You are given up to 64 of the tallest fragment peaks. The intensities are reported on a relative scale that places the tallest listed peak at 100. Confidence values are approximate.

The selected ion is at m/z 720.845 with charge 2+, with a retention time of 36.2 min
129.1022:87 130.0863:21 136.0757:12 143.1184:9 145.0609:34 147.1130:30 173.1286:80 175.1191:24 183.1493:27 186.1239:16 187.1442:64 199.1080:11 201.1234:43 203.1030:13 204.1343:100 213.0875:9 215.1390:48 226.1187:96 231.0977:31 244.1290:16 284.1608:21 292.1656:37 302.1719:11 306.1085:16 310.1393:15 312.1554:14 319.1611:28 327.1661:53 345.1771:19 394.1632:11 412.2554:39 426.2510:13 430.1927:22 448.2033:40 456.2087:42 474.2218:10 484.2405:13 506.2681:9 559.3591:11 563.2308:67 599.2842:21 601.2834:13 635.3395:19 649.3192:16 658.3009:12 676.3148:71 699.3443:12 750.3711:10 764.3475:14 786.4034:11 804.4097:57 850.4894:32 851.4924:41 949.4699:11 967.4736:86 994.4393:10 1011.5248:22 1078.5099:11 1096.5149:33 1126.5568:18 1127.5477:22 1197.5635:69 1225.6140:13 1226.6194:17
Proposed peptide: [Carbamyl]-TVTEYKIDEDGK
Certainty: very high
Chemical formula: C61H97N15O25
Share of listed intensity explained: 69%
Bonds covered: 11 of 11
Protein: Eukaryotic translation initiation factor 3 subunit G (EIF3G, O75821)
Organism: Homo sapiens
Order taken from the database: none
Matched peaks: 129.1022: y1-H2O+, 130.0863: y1-NH3+, 136.0757: immonium Y, 145.0609: b1+, 147.1130: y1+, 173.1286: VT-CO internal, 186.1239: y2-H2O+, 201.1234: VT internal, 203.1030: TE-CO internal, 204.1343: y2+, 213.0875: TE-H2O internal, 226.1187: b2-H2O+, 231.0977: TE internal, 244.1290: b2+, 292.1656: YK internal, 319.1611: y3+, 327.1661: b3-H2O+, 345.1771: b3+, 394.1632: TEY internal, 430.1927: y4-H2O+, 448.2033: y4+, 456.2087: b4-H2O+, 474.2218: b4+, 484.2405: y8++, 563.2308: y5+, 599.2842: y10++, 658.3009: y6-H2O+, 676.3148: y6+, 786.4034: y7-H2O+, 804.4097: y7+, 949.4699: y8-H2O+, 967.4736: y8+, 1078.5099: y9-H2O+, 1096.5149: y9+, 1197.5635: y10+

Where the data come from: Origin (species): Homo sapiens. Conditions of this sample: clinical group: histologically normal; time: adult; material: CD4+ T cells; extract: basic reversed-phase peptide fractionation; method: basic reversed-phase fractionation, LTQ Orbitrap Elite; fraction: 08. Enzyme: trypsin. Tandem mass spectra were obtained by HCD.